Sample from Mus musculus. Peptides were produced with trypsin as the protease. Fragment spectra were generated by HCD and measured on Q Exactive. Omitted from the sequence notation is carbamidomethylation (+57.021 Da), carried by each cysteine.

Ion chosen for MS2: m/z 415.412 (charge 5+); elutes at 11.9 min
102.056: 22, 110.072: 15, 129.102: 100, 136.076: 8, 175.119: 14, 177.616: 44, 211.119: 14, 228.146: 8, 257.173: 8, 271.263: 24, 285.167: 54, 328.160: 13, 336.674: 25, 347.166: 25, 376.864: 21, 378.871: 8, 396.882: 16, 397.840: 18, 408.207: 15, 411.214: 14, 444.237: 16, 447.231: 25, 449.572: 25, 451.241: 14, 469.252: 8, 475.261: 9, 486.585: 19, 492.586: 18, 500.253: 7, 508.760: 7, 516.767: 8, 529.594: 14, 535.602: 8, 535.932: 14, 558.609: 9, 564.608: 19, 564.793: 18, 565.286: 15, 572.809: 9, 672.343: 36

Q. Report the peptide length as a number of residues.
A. 20 residues in total.

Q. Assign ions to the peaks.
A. 285.167 [b3], 672.343 [y7], 447.231 [y5], 449.572 [y13+++], 336.674 [y7++], 102.056 [E immonium], 564.608 [y16+++], 492.586 [y14+++], 444.237 [y9++], 211.119 [b2-NH3], 451.241 [b5-H2O], 175.119 [y1], 535.932 [y15+++ M+1], 328.160 [y7-NH3++], 572.809 [y11++], 257.173 [a3], 535.602 [y15+++], 228.146 [b2], 469.252 [b5], 500.253 [b14+++], 508.760 [y10++]

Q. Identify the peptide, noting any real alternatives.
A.
  ARGPSEETTKESKPQGGASR, probability 99%

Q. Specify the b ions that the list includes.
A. b2, b3, b5 and b14.

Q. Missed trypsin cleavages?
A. The missed-cleavage count is 2, with no cut after R2 and K10.

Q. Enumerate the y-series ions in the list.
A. y1, y5, y7, y9, y10, y11, y13, y14, y15 and y16.